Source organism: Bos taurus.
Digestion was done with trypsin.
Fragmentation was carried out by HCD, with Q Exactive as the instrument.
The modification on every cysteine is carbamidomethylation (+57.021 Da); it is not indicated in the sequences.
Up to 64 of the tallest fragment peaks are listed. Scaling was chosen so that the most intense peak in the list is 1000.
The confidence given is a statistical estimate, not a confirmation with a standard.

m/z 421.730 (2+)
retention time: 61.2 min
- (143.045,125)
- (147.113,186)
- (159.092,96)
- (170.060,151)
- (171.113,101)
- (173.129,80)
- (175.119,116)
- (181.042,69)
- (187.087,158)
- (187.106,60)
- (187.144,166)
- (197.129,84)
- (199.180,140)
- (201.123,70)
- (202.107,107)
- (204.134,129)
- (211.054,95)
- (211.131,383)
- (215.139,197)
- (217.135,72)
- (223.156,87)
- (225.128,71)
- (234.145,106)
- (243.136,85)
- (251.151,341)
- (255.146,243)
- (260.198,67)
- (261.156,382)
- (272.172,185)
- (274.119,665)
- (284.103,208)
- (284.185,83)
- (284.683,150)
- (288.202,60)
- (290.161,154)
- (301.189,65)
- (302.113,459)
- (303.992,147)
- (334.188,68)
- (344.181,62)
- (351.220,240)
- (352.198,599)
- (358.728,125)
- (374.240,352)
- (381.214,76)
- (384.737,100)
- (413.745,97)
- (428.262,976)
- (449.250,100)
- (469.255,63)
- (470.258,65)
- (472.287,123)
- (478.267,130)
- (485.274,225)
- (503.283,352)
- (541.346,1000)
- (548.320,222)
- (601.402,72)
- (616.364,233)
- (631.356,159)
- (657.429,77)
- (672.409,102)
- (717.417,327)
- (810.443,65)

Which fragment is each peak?
175.119 -> y1 | 272.172 -> y2 | 428.262 -> y4 | 541.346 -> y5 | 302.113 -> b2 | 255.146 -> y2-NH3 | 284.103 -> b2-H2O | 274.119 -> a2 | 159.092 -> imm. W

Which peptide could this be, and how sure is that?
DWIGVPR (90%)

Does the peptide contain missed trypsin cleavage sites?
Zero missed sites.

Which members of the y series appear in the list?
y1, y2, y4 and y5.